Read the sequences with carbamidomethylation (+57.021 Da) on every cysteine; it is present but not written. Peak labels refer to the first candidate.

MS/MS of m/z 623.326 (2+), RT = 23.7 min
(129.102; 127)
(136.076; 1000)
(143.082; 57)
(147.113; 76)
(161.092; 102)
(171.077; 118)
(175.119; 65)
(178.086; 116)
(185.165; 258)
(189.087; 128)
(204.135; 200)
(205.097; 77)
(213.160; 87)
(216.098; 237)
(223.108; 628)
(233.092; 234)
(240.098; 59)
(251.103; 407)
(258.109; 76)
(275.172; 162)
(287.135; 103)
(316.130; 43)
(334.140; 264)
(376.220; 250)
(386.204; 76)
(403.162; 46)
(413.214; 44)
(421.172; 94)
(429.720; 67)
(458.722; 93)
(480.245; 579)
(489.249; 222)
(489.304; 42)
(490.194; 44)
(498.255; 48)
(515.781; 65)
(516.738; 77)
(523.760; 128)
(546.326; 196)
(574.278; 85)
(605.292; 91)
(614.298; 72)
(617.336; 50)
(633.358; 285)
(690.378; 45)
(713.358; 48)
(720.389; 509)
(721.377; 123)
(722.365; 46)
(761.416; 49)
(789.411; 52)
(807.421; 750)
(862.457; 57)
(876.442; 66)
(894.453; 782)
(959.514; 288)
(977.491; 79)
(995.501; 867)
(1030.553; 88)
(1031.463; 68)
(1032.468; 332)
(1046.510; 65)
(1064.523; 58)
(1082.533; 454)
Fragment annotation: 147.113 [y1 +K] | 690.378 [y7] | 761.416 [y8 +A] | 862.457 [y9 +T] | 959.514 [y10 +P] | 1030.553 [y11 +A] | 515.781 [y11^2] | 216.098 [b2 +SQ] | 287.135 [b3 +A] | 129.102 [y1-H2O]
Match: SQAPTASANIASK, probability 0.90
Mods: none | Calculated monoisotopic mass: 1244.6361 Da | Intensity explained: 9% | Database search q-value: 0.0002 | Order not shown by the fragments: S1-Q2, S7-S12
Looks chimeric with: YSTSSSSGLTAGK (2+), giving 204.135 [y2] | 251.103 [b2] | 275.172 [y3] | 376.220 [y4] | 489.304 [y5] | 546.326 [y6] | 633.358 [y7] | 720.389 [y8] | 807.421 [y9] | 894.453 [y10] | 995.501 [y11] | 1082.533 [y12]

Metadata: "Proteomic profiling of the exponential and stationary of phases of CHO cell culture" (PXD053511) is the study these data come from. Organism: Cricetulus griseus. Experimental condition: strain: CHO-K1GS (non-antibody producing); material: cell pellet; medium: CD FortiCHO with 4 mM L-glutamine; treatment: cycloheximide before harvest; dose: 100 µg/ml for 5 min; time: 96 h (exponential phase). Digestion was done with trypsin. The peptide ions were fragmented by HCD; the mass spectrometer was Orbitrap Eclipse.